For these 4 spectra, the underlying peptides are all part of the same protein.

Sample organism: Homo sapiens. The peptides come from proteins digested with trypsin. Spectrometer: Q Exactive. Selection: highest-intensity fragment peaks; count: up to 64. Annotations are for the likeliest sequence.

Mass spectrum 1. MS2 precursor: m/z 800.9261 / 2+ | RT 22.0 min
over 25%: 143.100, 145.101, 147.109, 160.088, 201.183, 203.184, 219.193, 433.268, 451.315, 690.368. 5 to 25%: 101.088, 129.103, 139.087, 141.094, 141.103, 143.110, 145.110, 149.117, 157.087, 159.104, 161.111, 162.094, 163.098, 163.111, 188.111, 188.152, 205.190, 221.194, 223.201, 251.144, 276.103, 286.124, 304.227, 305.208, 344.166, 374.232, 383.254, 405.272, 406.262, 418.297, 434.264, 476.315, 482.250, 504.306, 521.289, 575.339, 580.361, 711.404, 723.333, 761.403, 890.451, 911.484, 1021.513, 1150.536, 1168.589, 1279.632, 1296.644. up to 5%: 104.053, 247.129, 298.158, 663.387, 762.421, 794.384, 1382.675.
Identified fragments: immonium M at 104.053 | a1 at 405.272 | b1 at 433.268 | y1 at 451.315 | a2 at 476.315 | b2 at 504.306 | b3 at 575.339 | y2 at 580.361 | b4 at 690.368 | y3 at 711.404 | b5 at 761.403 | b6 at 890.451 | y5 at 911.484 | b8 at 1150.536 | y8 at 1168.589
Sequence: (itraq8)-QAADAEMEK(itraq8) (prob. 99%)

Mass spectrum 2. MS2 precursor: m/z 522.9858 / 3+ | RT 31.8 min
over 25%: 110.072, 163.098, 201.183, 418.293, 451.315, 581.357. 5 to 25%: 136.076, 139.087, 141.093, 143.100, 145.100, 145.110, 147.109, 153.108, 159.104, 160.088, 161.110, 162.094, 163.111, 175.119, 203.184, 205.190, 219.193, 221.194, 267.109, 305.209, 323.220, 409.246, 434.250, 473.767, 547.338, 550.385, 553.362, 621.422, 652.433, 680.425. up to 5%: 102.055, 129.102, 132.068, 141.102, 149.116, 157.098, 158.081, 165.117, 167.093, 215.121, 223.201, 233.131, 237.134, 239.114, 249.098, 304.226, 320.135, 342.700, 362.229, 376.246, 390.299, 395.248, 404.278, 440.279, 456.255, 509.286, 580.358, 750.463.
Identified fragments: immonium E at 102.055 | immonium H at 110.072 | immonium Y at 136.076 | int VH at 237.134 | int HE-CO at 239.114 | int HE-H2O at 249.098 | int HE at 267.109 | intact tag at 305.209 | a1 at 390.299 | b4++ at 409.246 | b1 at 418.293 | y1 at 451.315 | b5++ at 473.767 | b6++ at 509.286 | y2 at 550.385 | a2 at 553.362 | b2 at 581.357 | y3 at 621.422 | a3 at 652.433 | b3 at 680.425 | y4 at 750.463
Sequence: (itraq8)-LYVHEAVK(itraq8) (prob. 99%)

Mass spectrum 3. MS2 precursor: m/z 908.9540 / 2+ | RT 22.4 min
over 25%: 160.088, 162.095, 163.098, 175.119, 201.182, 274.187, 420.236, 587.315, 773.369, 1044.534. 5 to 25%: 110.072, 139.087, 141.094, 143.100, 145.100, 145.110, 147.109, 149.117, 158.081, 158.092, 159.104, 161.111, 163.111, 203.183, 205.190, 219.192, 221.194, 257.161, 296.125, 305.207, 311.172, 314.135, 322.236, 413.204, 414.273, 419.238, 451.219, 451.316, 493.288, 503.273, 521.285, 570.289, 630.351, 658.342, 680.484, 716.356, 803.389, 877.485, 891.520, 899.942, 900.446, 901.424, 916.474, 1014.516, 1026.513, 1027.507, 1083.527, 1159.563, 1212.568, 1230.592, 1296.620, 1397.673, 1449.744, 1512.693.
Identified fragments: immonium H at 110.072 | y1-NH3 at 158.092 | y1 at 175.119 | y2-NH3 at 257.161 | y2 at 274.187 | int SEP-H2O at 296.125 | int SEP at 314.135 | int PSEV at 413.204 | b1 at 420.236 | a2 at 493.288 | b2-H2O at 503.273 | b2 at 521.285 | y5-NH3 at 570.289 | y5 at 587.315 | a3 at 630.351 | b3 at 658.342 | y6 at 716.356 | b4 at 773.369 | y7 at 803.389 | precursor-H2O++ at 899.942 | precursor-NH3++ at 900.446 | b5 at 901.424 | y8 at 916.474 | b6 at 1014.516 | y9-H2O at 1026.513 | y9-NH3 at 1027.507 | y9 at 1044.534 | b7-H2O at 1083.527 | y10 at 1159.563 | b8-H2O at 1212.568 | b8 at 1230.592 | y11 at 1296.620 | y12 at 1397.673
Sequence: (itraq8)-DTHDQLSEPSEVR (prob. 99%)

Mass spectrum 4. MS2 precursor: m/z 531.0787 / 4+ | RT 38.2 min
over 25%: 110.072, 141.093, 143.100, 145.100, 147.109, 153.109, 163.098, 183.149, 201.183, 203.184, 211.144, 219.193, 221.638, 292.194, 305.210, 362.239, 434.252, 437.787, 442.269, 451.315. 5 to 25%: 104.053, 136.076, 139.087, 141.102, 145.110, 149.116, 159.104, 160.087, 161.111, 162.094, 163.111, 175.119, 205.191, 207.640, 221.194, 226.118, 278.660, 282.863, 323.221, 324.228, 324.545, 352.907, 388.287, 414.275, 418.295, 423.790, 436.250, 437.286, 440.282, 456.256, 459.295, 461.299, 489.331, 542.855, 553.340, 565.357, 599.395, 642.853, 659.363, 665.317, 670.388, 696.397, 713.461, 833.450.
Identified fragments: immonium M at 104.053 | immonium H at 110.072 | b1++ at 221.638 | b2+++ at 292.194 | intact tag at 305.210 | int PLL at 324.228 | b3+++ at 324.545 | b4+++ at 362.239 | a1 at 414.275 | b2++ at 437.787 | b1 at 442.269 | y1 at 451.315 | b4++ at 542.855 | y2 at 565.357 | b5++ at 599.395 | y3 at 696.397
Sequence: (itraq8)-HK(itraq8)PLLIDMNK(itraq8) (prob. 99%)
Probable co-eluting peptide: (itraq8)-EPQVYTLPPSR/3 at m/z 530.96, with y1 at 175.119 | y4 at 456.256 | b3 at 659.363 | y6 at 670.388 | y7 at 833.450

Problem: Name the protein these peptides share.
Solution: Plectin (PLEC, Q15149).